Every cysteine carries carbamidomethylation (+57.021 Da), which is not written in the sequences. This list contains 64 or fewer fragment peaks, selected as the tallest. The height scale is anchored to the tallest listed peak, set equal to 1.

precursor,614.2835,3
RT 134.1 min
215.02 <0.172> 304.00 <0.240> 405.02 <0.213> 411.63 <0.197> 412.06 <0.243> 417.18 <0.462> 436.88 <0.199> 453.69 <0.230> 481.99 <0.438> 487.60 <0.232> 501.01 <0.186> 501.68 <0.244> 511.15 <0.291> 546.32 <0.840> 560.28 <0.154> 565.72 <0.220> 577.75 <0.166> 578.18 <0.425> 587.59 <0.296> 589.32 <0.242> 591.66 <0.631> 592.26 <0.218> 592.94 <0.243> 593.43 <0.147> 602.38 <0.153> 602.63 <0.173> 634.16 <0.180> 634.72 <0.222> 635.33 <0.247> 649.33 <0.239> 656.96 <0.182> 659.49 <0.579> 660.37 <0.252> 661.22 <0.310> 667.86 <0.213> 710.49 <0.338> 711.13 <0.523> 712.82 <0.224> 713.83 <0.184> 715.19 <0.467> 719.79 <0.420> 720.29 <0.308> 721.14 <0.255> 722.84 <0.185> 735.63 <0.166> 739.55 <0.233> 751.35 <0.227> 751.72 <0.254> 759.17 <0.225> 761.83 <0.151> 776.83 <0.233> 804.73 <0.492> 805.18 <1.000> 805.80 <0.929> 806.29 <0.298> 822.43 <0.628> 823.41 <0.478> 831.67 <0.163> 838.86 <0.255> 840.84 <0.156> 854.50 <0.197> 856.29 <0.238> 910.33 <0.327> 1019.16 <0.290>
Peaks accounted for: 304.00 [y2 +ER]; 417.18 [y3 +L]; 546.32 [y4 +E]; 659.49 [y5 +L]; 822.43 [y6 +Y]; 720.29 [y11++]; 776.83 [y12++ +I]; 805.18 [y13++ +G]; 840.84 [y14++ +A]; 436.88 [b8++]; 591.66 [b10++ +FY]; 712.82 [b12++ +LE]; 660.37 [y5 isotope]
Interpretation: CAGIN[Deamidated]HM[Oxidation]AFYLELER
Assignment confidence: very likely, 85%
Modifications: deamidation on N5 and oxidation on M7
Error: +0.2 ppm
Intensity explained: 29%
Backbone bonds with an ion: 10 of 14
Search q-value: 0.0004
Order not fixed by the main ion series: N5-A8, E14-R15

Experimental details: Material from Escherichia coli was analysed. Experimental condition: material: cells. Proteolysis was carried out with trypsin. Acquisition instrument: LTQ Orbitrap Elite. MS2 resolution: low (0.5 m/z tolerance).